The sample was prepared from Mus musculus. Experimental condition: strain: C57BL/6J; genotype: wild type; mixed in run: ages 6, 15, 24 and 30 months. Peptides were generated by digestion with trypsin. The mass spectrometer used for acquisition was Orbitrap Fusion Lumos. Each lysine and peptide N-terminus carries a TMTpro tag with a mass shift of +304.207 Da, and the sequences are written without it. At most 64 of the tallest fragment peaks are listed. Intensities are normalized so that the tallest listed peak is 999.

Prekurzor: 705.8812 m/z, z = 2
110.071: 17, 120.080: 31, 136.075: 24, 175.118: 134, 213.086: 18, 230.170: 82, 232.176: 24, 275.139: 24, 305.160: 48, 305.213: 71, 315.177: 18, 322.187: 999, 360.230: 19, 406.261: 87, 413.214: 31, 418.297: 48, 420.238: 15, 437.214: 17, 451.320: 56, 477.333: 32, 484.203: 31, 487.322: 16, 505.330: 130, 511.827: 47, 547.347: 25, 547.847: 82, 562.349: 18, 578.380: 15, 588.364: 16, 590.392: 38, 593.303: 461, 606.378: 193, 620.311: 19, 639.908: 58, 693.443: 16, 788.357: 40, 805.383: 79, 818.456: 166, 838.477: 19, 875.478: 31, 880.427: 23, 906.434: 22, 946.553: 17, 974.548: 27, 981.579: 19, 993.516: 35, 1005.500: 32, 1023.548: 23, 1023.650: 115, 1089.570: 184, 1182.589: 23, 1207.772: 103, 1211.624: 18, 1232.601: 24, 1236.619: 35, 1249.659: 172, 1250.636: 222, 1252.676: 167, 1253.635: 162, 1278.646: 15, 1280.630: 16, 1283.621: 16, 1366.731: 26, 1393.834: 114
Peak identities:
* 120.080 = immonium F
* 175.118 = y1
* 213.086 = int(PD)
* 305.160 = y2-NH3
* 305.213 = intact tag
* 322.187 = y2
* 406.261 = b1
* 437.214 = y3
* 477.333 = a2
* 484.203 = int(PDGVD)
* 487.322 = b2-H2O
* 505.330 = b2
* 578.380 = a3
* 588.364 = b3-H2O
* 593.303 = y5
* 606.378 = b3
* 788.357 = y7-NH3
* 805.383 = y7
* 818.456 = b5
* 875.478 = b6
* 906.434 = y8
* 946.553 = a7
* 974.548 = b7
* 1005.500 = y9
* 1089.570 = b8
Top hit: TVTPDGVDFR
P(correct): 99%
Other contenders: nothing close
Modifications: only the fixed ones; Mass error: +0.2 ppm; Bond coverage: 8 of 9; Protein match: Carnitine O-palmitoyltransferase 1, muscle isoform (Cpt1b, Q924X2); Observed mass: 1409.748 Da; Cleavage: one end was not made by the enzyme; Stretches of unproven order: P4-D5